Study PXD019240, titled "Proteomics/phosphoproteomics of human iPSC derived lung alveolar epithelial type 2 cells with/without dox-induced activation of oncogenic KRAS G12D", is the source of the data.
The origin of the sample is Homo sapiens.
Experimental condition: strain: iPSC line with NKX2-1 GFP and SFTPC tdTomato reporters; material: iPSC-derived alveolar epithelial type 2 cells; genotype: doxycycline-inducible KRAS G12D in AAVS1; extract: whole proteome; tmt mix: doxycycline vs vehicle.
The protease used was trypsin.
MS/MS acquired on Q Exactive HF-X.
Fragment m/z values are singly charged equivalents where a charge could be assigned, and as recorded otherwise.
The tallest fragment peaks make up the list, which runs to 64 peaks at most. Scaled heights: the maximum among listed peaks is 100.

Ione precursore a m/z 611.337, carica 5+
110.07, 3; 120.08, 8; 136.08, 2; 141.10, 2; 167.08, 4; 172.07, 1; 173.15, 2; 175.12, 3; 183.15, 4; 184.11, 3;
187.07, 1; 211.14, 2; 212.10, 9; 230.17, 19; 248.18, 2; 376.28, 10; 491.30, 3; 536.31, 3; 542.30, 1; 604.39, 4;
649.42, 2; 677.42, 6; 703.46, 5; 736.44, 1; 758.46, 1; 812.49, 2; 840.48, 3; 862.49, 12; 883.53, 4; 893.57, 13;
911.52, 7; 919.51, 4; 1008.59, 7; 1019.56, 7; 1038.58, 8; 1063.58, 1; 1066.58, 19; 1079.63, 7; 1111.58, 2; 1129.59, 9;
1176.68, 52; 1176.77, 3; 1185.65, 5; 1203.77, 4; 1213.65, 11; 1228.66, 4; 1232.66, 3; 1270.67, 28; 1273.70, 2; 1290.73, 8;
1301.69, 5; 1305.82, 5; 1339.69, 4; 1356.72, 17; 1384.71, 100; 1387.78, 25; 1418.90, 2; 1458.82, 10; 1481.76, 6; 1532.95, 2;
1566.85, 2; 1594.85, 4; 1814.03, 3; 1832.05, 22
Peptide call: [+229.1629]-C[+57.0215]K[+229.1629]DGFFGNPLAPNPADK[+229.1629]C[+57.0215]K[+229.1629]
ID confidence: high
Mods: a TMT 6/10/11-plex tag on the N-terminus, carbamidomethylation on C1, a TMT 6/10/11-plex tag on K2, a TMT 6/10/11-plex tag on K17, carbamidomethylation on C18 and a TMT 6/10/11-plex tag on K19; Formula: C125[13C]16H222N30[15N]4O36S2; Calculated monoisotopic mass: 3051.6446 Da; Backbone bonds with an ion: 16 of 18; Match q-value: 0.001; Source protein: Laminin subunit gamma-1 (LAMC1, P11047); Protein positions: 864-882; Measured neutral mass: 3051.649 Da
Ions assigned:
110.07, 3 [unknown]; 120.08, 8 [imm. F]; 136.08, 2 [unknown]; 141.10, 2 [unknown]; 167.08, 4 [unknown]; 172.07, 1 [internal GN]; 173.15, 2 [unknown]; 175.12, 3 [unknown]; 183.15, 4 [internal PL-28]; 184.11, 3 [internal NP-28];
187.07, 1 [internal AD]; 211.14, 2 [internal PL]; 212.10, 9 [internal NP]; 230.17, 19 [cleaved tag]; 248.18, 2 [unknown]; 376.28, 10 [y1]; 491.30, 3 [unknown]; 536.31, 3 [y2]; 542.30, 1 [unknown]; 604.39, 4 [unknown];
649.42, 2 [unknown]; 677.42, 6 [unknown]; 703.46, 5 [unknown]; 736.44, 1 [unknown]; 758.46, 1 [unknown]; 812.49, 2 [unknown]; 840.48, 3 [unknown]; 862.49, 12 [b3]; 883.53, 4 [unknown]; 893.57, 13 [y3];
911.52, 7 [unknown]; 919.51, 4 [b4]; 1008.59, 7 [y4]; 1019.56, 7 [unknown]; 1038.58, 8 [a5]; 1063.58, 1 [unknown]; 1066.58, 19 [b5]; 1079.63, 7 [y5]; 1111.58, 2 [unknown]; 1129.59, 9 [unknown];
1176.68, 52 [y6]; 1176.77, 3 [unknown]; 1185.65, 5 [a6]; 1203.77, 4 [unknown]; 1213.65, 11 [b6]; 1228.66, 4 [unknown]; 1232.66, 3 [unknown]; 1270.67, 28 [b7]; 1273.70, 2 [y7-17]; 1290.73, 8 [y7];
1301.69, 5 [unknown]; 1305.82, 5 [unknown]; 1339.69, 4 [unknown]; 1356.72, 17 [a8]; 1384.71, 100 [b8]; 1387.78, 25 [y8]; 1418.90, 2 [unknown]; 1458.82, 10 [y9]; 1481.76, 6 [b9]; 1532.95, 2 [unknown];
1566.85, 2 [a10]; 1594.85, 4 [b10]; 1814.03, 3 [unknown]; 1832.05, 22 [unknown]